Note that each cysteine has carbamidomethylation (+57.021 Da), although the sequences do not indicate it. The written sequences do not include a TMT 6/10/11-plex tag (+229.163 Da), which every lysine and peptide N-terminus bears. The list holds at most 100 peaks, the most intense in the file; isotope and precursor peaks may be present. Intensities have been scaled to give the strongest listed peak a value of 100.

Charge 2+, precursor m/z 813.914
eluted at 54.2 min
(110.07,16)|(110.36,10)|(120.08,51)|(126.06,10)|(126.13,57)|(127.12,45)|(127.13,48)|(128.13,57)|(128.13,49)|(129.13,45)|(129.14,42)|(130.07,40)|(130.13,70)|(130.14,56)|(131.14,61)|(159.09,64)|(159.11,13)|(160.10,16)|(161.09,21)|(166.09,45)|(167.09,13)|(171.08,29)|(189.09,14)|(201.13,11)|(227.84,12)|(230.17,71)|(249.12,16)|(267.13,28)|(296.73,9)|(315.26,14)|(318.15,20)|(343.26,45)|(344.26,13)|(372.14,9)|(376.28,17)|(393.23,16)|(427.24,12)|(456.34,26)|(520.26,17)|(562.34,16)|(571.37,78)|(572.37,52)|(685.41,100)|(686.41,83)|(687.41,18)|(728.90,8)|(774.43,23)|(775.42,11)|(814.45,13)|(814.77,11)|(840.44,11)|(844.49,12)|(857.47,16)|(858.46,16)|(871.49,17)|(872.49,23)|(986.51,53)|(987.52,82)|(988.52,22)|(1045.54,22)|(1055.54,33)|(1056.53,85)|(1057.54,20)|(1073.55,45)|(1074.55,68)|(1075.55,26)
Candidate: LLDNWDSVTSTF, probability 99%
Mods: only the fixed ones | Bonds covered: 9 of 11 | From protein: Apolipoprotein A-I (APOA1, P02647) | Location: 70-81 | Measured neutral mass: 1625.813 Da | Cleavage: one end was not made by the enzyme | Stretches of unproven order: V8-S10
Ions assigned: 120.08 (imm(F)), 126.13 (reporter ion), 127.12 (reporter ion), 127.13 (reporter ion), 128.13 (reporter ion), 128.13 (reporter ion), 129.13 (reporter ion), 129.14 (reporter ion), 130.13 (reporter ion), 130.14 (reporter ion), 131.14 (reporter ion), 159.09 (imm(W)), 160.10 (imm(W) 13C), 161.09 (internal TS-CO), 166.09 (y1), 167.09 (y1 13C), 171.08 (internal TS-H2O), 189.09 (internal TS), 201.13 (internal VT), 230.17 (intact tag), 249.12 (y2-H2O), 267.13 (y2), 315.26 (a1), 343.26 (b1), 344.26 (b1 13C), 456.34 (b2), 571.37 (b3), 572.37 (b3 13C), 685.41 (b4), 686.41 (b4 13C), 687.41 (b4 13C2), 871.49 (b5), 986.51 (b6), 1055.54 (b7-H2O), 1073.55 (b7)

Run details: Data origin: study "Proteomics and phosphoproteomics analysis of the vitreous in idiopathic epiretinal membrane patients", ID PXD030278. The sample comes from Homo sapiens. Sample conditions: material: vitreous humor. Proteolysis was carried out with trypsin. Run on Orbitrap Exploris 480, fragmented with HCD.